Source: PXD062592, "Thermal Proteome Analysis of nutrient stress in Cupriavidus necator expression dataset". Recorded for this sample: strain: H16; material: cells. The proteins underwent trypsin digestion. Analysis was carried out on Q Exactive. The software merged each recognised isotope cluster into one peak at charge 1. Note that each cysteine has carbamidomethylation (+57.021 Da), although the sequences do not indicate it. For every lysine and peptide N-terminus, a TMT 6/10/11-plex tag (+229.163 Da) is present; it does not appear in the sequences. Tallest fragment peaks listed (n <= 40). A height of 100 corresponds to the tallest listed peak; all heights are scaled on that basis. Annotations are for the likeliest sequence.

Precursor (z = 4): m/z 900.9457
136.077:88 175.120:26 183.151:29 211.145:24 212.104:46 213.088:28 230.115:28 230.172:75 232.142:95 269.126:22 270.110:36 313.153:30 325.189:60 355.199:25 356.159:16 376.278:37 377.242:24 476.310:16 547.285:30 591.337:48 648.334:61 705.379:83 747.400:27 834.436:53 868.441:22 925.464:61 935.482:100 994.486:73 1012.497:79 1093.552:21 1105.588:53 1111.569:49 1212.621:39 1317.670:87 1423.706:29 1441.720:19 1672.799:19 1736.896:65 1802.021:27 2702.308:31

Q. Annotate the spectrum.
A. 175.120 -> y1, 232.142 -> y2, 547.285 -> y5, 648.334 -> y6, 747.400 -> y7, 834.436 -> y8, 935.482 -> y9, 1105.588 -> y11, 1317.670 -> y13, 377.242 -> b1, 476.310 -> b2, 591.337 -> b3, 705.379 -> b4, 868.441 -> b5, 925.464 -> b6, 1012.497 -> b7, 1111.569 -> b8, 1212.621 -> b9, 1441.720 -> b11, 994.486 -> b7-H2O, 1093.552 -> b8-H2O, 1423.706 -> b11-H2O, 183.151 -> int. PL-CO, 211.145 -> int. PL, 212.104 -> int. NP, 213.088 -> int. PD, 230.115 -> int. TQ, 269.126 -> int. PNG, 270.110 -> int. PDG, 325.189 -> int. PLN, 356.159 -> int. PNGS, 136.077 -> imm Y, 230.172 -> cleaved tag

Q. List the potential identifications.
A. FVDNYGSVTQTYPLNPNGSPDGITSVTTVDGR
Match confidence: 99%

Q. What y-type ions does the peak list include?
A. y1, y2, y5, y6, y7, y8, y9, y11 and y13.

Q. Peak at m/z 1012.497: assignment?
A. It is b7 at m/z 1012.497: the first 7 residues (FVDNYGS), charge 1+.

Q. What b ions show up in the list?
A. b1, b2, b3, b4, b5, b6, b7, b8, b9 and b11.